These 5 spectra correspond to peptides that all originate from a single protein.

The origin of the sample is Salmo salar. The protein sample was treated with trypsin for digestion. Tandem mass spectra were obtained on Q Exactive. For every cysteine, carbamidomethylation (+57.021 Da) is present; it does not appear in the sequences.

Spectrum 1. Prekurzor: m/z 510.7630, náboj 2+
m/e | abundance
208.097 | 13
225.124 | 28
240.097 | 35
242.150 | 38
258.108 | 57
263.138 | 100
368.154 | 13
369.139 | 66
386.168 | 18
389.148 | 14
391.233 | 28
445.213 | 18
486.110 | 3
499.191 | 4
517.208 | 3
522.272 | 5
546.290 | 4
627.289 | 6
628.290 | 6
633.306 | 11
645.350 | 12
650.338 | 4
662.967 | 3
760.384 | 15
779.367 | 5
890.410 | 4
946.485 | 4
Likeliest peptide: IQEQMKPF, probability 0.99
Matched peaks: 225.12 (b2-NH3), 240.10 (int QE-H2O), 242.15 (b2), 258.11 (int QE), 263.14 (y2), 368.15 (int QEQ-H2O), 386.17 (int QEQ), 389.15 (int EQM), 391.23 (y3), 445.21 (y7-H2O^2+), 517.21 (int QEQM), 522.27 (y4), 633.31 (y5-NH3), 650.34 (y5), 779.37 (y6), 890.41 (y7-NH3)

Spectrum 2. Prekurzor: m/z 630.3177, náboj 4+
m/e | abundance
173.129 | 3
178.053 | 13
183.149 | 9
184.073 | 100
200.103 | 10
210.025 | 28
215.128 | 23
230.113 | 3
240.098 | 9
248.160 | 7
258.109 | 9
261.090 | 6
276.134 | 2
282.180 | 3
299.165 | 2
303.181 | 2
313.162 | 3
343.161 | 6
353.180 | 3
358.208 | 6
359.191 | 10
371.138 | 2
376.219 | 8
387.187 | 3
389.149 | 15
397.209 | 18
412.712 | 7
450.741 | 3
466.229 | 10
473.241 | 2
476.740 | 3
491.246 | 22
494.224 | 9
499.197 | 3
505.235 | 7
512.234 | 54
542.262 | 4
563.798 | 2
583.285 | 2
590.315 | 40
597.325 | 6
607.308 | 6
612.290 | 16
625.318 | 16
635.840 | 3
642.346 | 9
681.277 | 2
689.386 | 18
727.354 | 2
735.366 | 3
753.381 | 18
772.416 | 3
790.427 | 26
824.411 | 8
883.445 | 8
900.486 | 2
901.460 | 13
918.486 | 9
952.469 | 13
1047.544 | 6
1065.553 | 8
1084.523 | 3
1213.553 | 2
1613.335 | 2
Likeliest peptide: PLADDLQAQMEQLFQTVVDQTK, probability 0.99
Matched peaks: 183.15 (a2), 200.10 (int QA), 230.11 (int QT), 240.10 (int EQ-H2O), 248.16 (y2), 258.11 (int EQ), 261.09 (int ME), 276.13 (int FQ), 282.18 (b3), 343.16 (int VDQ), 358.21 (y3-H2O), 359.19 (y3-NH3), 371.14 (int QME-H2O), 376.22 (y3), 389.15 (int QME), 397.21 (b4), 450.74 (y8-H2O^2+), 473.24 (y4-H2O), 491.25 (y4), 494.22 (b5-H2O), 512.23 (b5), 590.32 (y5), 597.33 (a6), 607.31 (b6-H2O), 625.32 (b6), 689.39 (y6), 735.37 (b7-H2O), 753.38 (b7), 772.42 (y7-H2O), 790.43 (y7), 824.41 (b8), 883.45 (y15^2+), 900.49 (y8-H2O), 901.46 (y8-NH3), 918.49 (y8), 952.47 (b9), 1047.54 (y9-H2O), 1065.55 (y9)

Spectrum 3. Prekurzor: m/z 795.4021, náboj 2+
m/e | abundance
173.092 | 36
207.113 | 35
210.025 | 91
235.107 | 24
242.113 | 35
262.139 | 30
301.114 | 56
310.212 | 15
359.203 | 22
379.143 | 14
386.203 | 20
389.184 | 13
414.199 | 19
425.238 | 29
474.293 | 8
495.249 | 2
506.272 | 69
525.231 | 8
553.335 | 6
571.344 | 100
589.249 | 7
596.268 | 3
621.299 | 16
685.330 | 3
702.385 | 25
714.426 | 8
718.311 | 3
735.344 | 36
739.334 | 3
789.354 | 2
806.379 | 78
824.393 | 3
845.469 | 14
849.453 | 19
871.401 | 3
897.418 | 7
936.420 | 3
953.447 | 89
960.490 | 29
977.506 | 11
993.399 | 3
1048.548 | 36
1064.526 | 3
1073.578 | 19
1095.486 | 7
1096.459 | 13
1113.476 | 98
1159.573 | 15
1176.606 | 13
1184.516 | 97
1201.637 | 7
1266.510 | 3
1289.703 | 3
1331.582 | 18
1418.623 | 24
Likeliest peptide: ADNLQAQFMPLVDK, probability 0.99
Matched peaks: 262.14 (y2), 301.11 (b3), 310.21 (int PLV), 386.20 (a4), 414.20 (b4), 425.24 (int PLVD), 474.29 (y4), 525.23 (b5-NH3), 553.34 (y5-H2O), 571.34 (y5), 596.27 (b6-NH3), 702.39 (y6), 849.45 (y7), 871.40 (b8-NH3), 960.49 (y8-NH3), 977.51 (y8), 1048.55 (y9), 1159.57 (y10-NH3), 1176.61 (y10)

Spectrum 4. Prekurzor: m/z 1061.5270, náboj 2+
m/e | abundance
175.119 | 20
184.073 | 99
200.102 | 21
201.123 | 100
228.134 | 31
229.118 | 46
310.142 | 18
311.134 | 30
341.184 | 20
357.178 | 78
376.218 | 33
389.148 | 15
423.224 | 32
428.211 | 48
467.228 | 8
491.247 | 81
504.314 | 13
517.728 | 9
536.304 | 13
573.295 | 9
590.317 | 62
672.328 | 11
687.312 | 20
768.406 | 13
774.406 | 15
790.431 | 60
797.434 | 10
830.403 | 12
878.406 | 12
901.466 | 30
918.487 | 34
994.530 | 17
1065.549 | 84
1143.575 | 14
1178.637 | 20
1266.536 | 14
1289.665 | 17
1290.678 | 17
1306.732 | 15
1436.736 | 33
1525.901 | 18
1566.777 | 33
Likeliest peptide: DLQAQMEQLFQTVVDQTK, probability 0.99
Matched peaks: 200.10 (int QA), 201.12 (a2), 229.12 (b2), 357.18 (b3), 376.22 (y3), 389.15 (int QME), 428.21 (b4), 491.25 (y4), 573.30 (y5-NH3), 590.32 (y5), 687.31 (b6), 790.43 (y7), 901.47 (y8-NH3), 918.49 (y8), 1065.55 (y9), 1178.64 (y10), 1289.67 (y11-NH3), 1290.68 (y11-NH3 iso1), 1566.78 (y13)

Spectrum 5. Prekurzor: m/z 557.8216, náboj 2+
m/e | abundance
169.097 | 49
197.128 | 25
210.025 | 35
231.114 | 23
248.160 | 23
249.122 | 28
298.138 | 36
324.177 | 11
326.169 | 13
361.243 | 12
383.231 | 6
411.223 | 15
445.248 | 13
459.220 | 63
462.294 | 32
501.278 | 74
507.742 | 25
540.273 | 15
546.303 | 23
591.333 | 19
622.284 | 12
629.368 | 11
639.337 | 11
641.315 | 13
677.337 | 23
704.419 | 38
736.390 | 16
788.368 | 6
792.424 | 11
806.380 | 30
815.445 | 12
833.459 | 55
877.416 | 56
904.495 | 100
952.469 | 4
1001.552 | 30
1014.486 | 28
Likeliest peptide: IPAEIETLTK, probability 0.99
Matched peaks: 169.10 (int PA), 248.16 (y2), 298.14 (int PAE), 361.24 (y3), 383.23 (a4), 411.22 (b4), 462.29 (y4), 501.28 (y9^2+), 591.33 (y5), 641.32 (int PAEIET), 704.42 (y6), 736.39 (b7-H2O), 815.45 (y7-H2O), 833.46 (y7), 904.50 (y8), 1001.55 (y9)

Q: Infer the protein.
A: Type-4 ice-structuring protein LS-12 (AFP4, B5XDA4).

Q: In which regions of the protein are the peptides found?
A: IPAEIETLTK (27-36), IQEQMKPF (79-86), ADNLQAQFMPLVDK (98-111), PLADDLQAQMEQLFQTVVDQTK (118-139), DLQAQMEQLFQTVVDQTK (122-139).

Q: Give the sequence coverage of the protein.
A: 54 of its 145 residues (37%).